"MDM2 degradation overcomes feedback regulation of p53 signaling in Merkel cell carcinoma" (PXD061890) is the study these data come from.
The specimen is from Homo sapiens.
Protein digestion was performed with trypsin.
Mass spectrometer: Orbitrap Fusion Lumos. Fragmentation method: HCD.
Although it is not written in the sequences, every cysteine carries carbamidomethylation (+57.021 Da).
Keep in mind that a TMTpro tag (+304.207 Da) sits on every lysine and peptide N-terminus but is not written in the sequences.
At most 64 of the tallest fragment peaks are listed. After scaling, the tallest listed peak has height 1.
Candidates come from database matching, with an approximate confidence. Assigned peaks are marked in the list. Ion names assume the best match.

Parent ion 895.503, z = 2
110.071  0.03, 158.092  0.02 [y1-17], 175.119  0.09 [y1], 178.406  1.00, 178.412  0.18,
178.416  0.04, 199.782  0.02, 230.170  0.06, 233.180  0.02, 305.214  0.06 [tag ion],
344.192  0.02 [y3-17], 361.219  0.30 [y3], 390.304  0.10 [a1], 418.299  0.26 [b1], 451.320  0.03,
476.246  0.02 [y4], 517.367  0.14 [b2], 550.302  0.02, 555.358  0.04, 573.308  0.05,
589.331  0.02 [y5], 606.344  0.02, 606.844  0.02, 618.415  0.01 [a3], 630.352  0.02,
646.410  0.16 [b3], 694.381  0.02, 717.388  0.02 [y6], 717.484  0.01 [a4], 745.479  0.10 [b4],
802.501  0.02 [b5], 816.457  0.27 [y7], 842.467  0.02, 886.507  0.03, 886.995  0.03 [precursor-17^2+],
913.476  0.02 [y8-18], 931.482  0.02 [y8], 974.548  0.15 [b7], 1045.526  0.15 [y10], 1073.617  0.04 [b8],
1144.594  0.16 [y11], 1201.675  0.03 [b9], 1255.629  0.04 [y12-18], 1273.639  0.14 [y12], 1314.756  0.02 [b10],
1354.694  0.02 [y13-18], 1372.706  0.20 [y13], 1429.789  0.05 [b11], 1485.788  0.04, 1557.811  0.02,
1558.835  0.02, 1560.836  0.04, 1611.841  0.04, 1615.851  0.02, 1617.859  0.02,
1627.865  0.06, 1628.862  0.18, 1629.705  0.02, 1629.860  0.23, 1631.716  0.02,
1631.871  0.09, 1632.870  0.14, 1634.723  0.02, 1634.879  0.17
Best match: LVEVGGDVQLDSVR
Confidence: 0.99
Calculated mass: 1788.9906 Da
Matched intensity: 50%
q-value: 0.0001
Source protein: Galectin-7 (LGALS7, P47929)
Position in protein: 121-134
Observed mass: 1788.991 Da
Order not shown by the fragments: S12-V13